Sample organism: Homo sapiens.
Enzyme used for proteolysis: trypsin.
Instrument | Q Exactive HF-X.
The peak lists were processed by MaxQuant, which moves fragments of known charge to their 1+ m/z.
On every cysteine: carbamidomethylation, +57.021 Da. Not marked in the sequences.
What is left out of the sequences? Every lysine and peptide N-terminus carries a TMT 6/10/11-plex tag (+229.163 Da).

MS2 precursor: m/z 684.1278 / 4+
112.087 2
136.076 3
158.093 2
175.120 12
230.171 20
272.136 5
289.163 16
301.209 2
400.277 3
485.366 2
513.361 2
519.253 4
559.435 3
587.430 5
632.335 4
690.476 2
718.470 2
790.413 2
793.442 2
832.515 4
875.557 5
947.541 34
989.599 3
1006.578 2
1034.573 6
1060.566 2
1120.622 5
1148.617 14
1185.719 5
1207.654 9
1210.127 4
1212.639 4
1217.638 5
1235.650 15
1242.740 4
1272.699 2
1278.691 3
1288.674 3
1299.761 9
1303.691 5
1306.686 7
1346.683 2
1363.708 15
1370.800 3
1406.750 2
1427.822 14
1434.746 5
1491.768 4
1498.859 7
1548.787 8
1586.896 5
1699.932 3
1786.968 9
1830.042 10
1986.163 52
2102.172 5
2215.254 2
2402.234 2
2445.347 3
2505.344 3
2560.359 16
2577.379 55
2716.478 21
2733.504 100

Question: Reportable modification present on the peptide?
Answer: No, nothing to report.

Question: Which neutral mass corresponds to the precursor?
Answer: It is 2732.482 Da, since (m/z − 1.00728) × 4 gives that value.

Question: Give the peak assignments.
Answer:
mz,ion
175.120,y1
289.163,y2
519.253,y4
632.335,y5
989.599,y6
1185.719,y8
1242.740,y9
1299.761,y10
1370.800,y11
1427.822,y12
1498.859,y13
793.442,y14^2
1699.932,y15
1786.968,y16
587.430,b1
718.470,b2
832.515,b3
947.541,b4
1034.573,b5
1148.617,b6
1235.650,b7
1306.686,b8
1363.708,b9
1434.746,b10
1491.768,b11
1548.787,b12
2102.172,b15
2215.254,b16
2445.347,b18
158.093,y1-NH3
272.136,y2-NH3
1217.638,b7-H2O
1288.674,b8-H2O
1346.683,b9-NH3
559.435,a1
690.476,a2
1006.578,a5
1120.622,a6
1207.654,a7
1278.691,a8
1406.750,a10
2733.504,prec
112.087,R-NH3 immonium
230.171,intact tag

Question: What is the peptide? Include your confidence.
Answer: {"KMNDSNSAGAGGPVKITENR": "99%"}

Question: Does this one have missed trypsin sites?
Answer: No cut occurred after K1 and K15, so the count is 2.

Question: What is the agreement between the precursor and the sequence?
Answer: Theoretical m/z = 684.1285, thus error = -1.0 ppm.

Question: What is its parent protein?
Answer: Ras-related protein Rab-8B (RAB8B, Q92930), residues 176 to 195.

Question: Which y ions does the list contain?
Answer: y1, y2, y4, y5, y6, y8, y9, y10, y11, y12, y13, y14, y15 and y16.